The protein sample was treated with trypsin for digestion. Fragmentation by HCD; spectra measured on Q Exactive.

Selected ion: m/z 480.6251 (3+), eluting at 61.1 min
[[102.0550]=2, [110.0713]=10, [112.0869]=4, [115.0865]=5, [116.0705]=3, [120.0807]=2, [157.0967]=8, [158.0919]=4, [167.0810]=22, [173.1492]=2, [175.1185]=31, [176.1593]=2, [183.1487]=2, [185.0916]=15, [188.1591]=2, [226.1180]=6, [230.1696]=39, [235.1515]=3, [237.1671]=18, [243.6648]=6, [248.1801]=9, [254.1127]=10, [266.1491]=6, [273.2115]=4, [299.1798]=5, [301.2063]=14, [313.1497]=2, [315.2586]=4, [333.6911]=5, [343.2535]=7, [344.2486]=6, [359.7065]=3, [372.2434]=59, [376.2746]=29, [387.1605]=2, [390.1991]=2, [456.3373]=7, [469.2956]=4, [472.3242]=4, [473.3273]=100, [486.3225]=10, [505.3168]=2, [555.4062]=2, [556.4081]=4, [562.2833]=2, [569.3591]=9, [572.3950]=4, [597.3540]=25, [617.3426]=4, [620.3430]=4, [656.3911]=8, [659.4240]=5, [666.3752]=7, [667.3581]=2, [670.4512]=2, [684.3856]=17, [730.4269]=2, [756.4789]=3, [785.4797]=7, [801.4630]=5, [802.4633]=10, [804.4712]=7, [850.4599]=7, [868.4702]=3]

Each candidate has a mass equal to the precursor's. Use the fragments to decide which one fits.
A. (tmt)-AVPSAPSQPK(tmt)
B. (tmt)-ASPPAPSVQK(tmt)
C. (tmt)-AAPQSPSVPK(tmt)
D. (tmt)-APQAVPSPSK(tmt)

Best fit: C

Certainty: firm
Fragment annotation: 157.0967 (internal SP-CO) | 167.0810 (internal SP-H2O) | 185.0916 (internal SP) | 226.1180 (internal PQ) | 230.1696 (tag ion) | 237.1671 (y2^2) | 273.2115 (a1) | 301.2063 (b1) | 313.1497 (internal PQS) | 344.2486 (a2) | 372.2434 (b2) | 376.2746 (y1) | 469.2956 (b3) | 473.3273 (y2) | 569.3591 (a4) | 572.3950 (y3) | 597.3540 (b4) | 656.3911 (a5) | 659.4240 (y4) | 666.3752 (b5-H2O) | 667.3581 (b5-NH3) | 684.3856 (b5) | 756.4789 (y5) | 850.4599 (b7-H2O) | 868.4702 (b7)